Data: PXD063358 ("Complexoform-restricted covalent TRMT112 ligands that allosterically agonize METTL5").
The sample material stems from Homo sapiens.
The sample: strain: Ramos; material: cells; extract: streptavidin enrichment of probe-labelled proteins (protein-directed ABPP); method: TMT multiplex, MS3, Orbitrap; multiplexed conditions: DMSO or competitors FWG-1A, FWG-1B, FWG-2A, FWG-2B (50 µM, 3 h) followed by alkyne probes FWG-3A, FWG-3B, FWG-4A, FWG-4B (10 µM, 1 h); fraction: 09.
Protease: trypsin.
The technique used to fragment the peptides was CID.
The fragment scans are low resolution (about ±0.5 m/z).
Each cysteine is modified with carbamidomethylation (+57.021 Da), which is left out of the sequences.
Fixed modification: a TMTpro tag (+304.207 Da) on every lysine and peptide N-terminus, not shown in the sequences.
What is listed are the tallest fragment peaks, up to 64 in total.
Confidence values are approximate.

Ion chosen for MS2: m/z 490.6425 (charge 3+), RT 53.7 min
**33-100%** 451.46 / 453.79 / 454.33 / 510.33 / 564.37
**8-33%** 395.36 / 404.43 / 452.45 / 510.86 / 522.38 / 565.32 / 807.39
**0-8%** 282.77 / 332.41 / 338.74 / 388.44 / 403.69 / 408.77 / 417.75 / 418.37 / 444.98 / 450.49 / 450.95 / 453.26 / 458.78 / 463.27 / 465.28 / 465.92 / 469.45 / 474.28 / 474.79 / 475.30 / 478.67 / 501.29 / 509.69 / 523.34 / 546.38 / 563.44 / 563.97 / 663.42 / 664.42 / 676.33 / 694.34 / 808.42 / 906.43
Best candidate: GSSASLVLK
Confidence in the match: likely
Neutral mass: 1468.906 Da
Labelled peaks:
y3++: 332.41
b6-H2O++: 395.36
b6++: 404.43
y1: 451.46
y1 isotope: 452.45
b7++: 453.79
b8++: 510.33
y2: 564.37
y2 isotope: 565.32
y3: 663.42
y3 isotope: 664.42
b5-H2O: 676.33
b5: 694.34
b6: 807.39
b6 isotope: 808.42